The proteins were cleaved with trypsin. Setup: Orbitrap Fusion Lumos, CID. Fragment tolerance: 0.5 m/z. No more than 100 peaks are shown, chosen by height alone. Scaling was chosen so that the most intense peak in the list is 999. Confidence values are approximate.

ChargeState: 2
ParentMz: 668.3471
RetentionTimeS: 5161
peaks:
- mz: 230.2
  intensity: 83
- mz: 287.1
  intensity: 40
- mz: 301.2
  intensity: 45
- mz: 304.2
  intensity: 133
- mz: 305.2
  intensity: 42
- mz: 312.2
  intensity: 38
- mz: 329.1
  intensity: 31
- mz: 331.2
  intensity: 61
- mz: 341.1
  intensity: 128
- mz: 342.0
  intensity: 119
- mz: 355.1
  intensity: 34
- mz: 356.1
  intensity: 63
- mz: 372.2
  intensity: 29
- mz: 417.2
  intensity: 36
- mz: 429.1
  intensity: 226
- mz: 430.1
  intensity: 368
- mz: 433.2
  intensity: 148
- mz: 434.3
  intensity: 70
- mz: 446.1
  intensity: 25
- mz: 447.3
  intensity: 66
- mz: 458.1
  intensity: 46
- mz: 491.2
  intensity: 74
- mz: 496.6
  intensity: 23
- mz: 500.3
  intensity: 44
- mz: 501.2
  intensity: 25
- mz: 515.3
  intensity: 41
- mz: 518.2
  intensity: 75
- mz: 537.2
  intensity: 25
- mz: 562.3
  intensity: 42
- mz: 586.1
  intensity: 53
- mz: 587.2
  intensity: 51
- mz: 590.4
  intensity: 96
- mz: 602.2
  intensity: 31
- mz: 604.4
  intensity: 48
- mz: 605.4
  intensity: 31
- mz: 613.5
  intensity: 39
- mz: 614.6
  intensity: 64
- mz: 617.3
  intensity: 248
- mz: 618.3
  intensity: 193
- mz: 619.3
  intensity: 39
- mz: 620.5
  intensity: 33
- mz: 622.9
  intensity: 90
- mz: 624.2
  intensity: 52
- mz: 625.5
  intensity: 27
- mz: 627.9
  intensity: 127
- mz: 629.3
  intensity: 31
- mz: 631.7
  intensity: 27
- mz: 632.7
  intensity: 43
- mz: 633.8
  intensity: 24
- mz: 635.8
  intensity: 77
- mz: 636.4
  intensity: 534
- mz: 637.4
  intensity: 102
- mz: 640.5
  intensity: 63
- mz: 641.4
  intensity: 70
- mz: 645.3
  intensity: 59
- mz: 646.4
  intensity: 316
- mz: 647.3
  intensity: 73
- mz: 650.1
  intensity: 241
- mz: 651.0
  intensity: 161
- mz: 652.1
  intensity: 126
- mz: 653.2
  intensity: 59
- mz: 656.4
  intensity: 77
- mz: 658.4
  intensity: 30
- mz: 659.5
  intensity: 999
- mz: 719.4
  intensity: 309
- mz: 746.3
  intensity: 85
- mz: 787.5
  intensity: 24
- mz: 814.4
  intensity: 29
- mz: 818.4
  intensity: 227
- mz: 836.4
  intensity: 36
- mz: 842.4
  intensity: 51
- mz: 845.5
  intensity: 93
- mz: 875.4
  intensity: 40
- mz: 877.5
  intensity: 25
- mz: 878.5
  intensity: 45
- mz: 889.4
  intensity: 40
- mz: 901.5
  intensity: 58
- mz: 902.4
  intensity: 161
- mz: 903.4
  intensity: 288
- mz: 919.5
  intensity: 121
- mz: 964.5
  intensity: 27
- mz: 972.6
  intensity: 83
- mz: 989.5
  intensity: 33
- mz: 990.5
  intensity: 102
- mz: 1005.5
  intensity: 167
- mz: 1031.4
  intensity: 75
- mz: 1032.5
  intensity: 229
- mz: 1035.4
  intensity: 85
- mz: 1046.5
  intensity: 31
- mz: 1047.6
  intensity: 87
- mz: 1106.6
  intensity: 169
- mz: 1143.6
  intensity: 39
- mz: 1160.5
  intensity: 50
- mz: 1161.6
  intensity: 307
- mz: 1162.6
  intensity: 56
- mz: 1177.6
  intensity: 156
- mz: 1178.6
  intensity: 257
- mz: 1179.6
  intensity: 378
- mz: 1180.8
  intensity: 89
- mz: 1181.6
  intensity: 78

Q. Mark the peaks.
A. 659.5 (precursor-H2O(2+)), 719.4 (b4), 1161.6 (b9), 617.3 (y6), 818.4 (b5), 1005.5 (y9), 919.5 (b6), 990.5 (b7), 590.4 (b3), 845.5 (y8), 1047.6 (b8), 746.3 (y7), 972.6 (b7-H2O), 518.2 (y5), 491.2 (b2), 331.2 (b1), 901.5 (b6-H2O), 1162.6 (b9 M+1), 500.3 (y5-H2O), 562.3 (a3), 1143.6 (b9-H2O), 417.2 (y4), 329.1 (y3-NH3)

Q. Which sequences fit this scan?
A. (tmt)-TC(cam)VEVTAGNR, probability 0.99